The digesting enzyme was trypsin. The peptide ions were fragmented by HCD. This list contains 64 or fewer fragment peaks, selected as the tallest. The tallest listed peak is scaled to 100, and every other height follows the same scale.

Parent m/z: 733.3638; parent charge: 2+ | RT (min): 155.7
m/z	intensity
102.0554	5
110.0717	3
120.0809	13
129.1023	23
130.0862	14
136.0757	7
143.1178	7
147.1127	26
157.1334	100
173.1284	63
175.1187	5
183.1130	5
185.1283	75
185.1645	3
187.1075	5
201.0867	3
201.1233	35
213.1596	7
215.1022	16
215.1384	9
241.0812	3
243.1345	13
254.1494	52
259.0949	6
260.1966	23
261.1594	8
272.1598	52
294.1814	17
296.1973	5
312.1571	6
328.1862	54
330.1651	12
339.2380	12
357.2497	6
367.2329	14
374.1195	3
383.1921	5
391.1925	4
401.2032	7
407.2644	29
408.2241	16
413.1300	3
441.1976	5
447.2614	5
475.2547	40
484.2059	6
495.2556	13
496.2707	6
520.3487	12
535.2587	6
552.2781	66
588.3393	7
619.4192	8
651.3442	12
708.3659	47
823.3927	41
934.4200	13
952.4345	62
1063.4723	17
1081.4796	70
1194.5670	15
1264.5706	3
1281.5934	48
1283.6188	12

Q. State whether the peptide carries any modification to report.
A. Yes, the following: deamidation on N7.

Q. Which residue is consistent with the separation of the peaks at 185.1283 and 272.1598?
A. Observed 87.0315, residue mass 87.0320, matched to serine (S).

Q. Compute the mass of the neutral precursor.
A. With 1.00728 as the proton mass, (m/z − 1.00728) × 2 = 1464.713 Da.

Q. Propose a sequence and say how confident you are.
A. ALSLEEN[Deamidated]GVGSNFK 99%

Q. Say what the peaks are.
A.
- 102.0554: immonium E
- 120.0809: immonium F
- 129.1023: y1-H2O
- 130.0862: y1-NH3
- 147.1127: y1
- 157.1334: a2
- 173.1284: internal LS-CO
- 183.1130: internal LS-H2O
- 185.1283: b2
- 201.1233: internal LS
- 215.1384: internal LE-CO
- 243.1345: internal LE
- 254.1494: b3-H2O
- 272.1598: b3
- 294.1814: y2
- 312.1571: internal SLE-H2O
- 330.1651: internal SLE
- 367.2329: b4-H2O
- 374.1195: internal EEN[Deamidated]
- 408.2241: y3
- 495.2556: y4
- 496.2707: b5-H2O
- 552.2781: y5
- 651.3442: y6
- 708.3659: y7
- 823.3927: y8
- 934.4200: y9-H2O
- 952.4345: y9
- 1063.4723: y10-H2O
- 1081.4796: y10
- 1194.5670: y11
- 1264.5706: y12-NH3
- 1281.5934: y12

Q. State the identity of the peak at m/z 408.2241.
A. m/z 408.2241: y3, the last 3 residues (NFK), charge 1+.